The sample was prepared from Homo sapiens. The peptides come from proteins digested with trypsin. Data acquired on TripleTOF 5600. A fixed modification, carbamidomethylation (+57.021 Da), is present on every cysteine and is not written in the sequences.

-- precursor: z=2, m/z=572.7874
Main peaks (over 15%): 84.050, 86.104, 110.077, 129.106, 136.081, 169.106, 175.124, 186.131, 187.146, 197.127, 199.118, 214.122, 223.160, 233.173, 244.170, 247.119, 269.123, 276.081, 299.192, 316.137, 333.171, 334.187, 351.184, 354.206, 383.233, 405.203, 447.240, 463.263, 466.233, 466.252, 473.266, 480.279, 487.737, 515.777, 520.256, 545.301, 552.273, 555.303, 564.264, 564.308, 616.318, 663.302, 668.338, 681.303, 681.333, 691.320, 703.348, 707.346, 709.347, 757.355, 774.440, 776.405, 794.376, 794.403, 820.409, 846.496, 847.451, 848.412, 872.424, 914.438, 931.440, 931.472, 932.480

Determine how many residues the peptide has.
It has 9 residues.

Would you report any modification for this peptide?
No, none to report.

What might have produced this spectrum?
* NVHLEFTER	99%

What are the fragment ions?
- 214.122: b2
- 333.171: b3-H2O
- 351.184: b3
- 405.203: y3
- 447.240: b4-NH3
- 466.233: y7++
- 515.777: y8++
- 552.273: y4
- 663.302: y5-H2O
- 681.333: y5
- 776.405: y6-H2O
- 794.403: y6
- 914.438: y7-NH3
- 931.472: y7

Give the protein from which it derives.
LINE-1 type transposase domain-containing protein 1 (L1TD1, Q5T7N2), residues 189 to 197.

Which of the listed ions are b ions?
b2 and b3.